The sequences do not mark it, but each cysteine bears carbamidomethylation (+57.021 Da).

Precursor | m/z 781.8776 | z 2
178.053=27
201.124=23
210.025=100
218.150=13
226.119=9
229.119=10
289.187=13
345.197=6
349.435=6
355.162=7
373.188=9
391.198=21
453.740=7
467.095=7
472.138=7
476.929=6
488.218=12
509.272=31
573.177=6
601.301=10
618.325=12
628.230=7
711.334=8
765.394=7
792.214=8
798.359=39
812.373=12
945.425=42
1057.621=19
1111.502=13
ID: KDFNLFSSDGYAAK (99%)
PTMs: none
Elemental formula: C71H103N17O23
Calculated monoisotopic mass: 1561.7413 Da
Precursor error: -0.4 ppm
Share of listed intensity explained: 53%
Bonds covered: 8 of 13
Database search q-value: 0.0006
Termini: one end was not made by the enzyme
Order not shown by the fragments: K1-F3, N4-L5, S8-D9, A13-K14
Identified fragments:
y2	218.150
y3	289.187
y5	509.272
y7	711.334
y8	798.359
y9	945.425
b3	391.198
b5	618.325
b6	765.394
b10	1111.502
y2-NH3	201.124
b2-H2O	226.119
b3-H2O	373.188
b4-NH3	488.218
b5-NH3	601.301

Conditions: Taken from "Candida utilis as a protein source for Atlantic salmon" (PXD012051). The sample analysed here came from Salmo salar. Sample details: material: blood plasma. The digesting enzyme was trypsin. Spectra were acquired on Q Exactive.